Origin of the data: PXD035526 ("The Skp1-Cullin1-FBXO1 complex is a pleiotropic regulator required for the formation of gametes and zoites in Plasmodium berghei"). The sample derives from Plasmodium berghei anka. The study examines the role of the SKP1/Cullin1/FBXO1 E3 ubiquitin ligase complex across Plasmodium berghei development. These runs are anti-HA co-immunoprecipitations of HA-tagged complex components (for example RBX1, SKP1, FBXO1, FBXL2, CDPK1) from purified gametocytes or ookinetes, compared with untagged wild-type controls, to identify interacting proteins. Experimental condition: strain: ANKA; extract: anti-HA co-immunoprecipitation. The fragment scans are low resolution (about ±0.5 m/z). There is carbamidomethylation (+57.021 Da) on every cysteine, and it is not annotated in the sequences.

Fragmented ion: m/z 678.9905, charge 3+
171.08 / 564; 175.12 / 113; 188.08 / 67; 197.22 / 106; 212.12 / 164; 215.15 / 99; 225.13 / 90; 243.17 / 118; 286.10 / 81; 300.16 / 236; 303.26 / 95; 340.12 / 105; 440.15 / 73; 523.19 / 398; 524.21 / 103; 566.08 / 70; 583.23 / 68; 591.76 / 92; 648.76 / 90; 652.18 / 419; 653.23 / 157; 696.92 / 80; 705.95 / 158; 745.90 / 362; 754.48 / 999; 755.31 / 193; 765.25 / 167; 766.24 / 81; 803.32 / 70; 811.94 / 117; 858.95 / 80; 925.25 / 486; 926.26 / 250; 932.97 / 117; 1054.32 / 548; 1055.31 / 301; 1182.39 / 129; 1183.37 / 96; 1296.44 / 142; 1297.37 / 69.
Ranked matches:
* GLELDPNNKECIEGYQR [confident]
Chemical formula: C85H135N25O31S
Monoisotopic mass: 2033.9477 Da
Share of listed intensity explained: 77%
Backbone bonds with an ion: 13 of 16
Fragment assignments:
- b2, 171.08
- y1, 175.12
- y2-NH3, 286.10
- b3, 300.16
- y4, 523.19
- y4 isotope, 524.21
- y9++, 591.76
- y10++, 648.76
- y5, 652.18
- y5 isotope, 653.23
- y11-H2O++, 696.92
- y11++, 705.95
- y12++, 754.48
- y6, 765.25
- y6 isotope, 766.24
- y13++, 811.94
- y7, 925.25
- y7 isotope, 926.26
- y15++, 932.97
- y8, 1054.32
- y8 isotope, 1055.31
- y9, 1182.39
- y9 isotope, 1183.37
- y10, 1296.44
- y10 isotope, 1297.37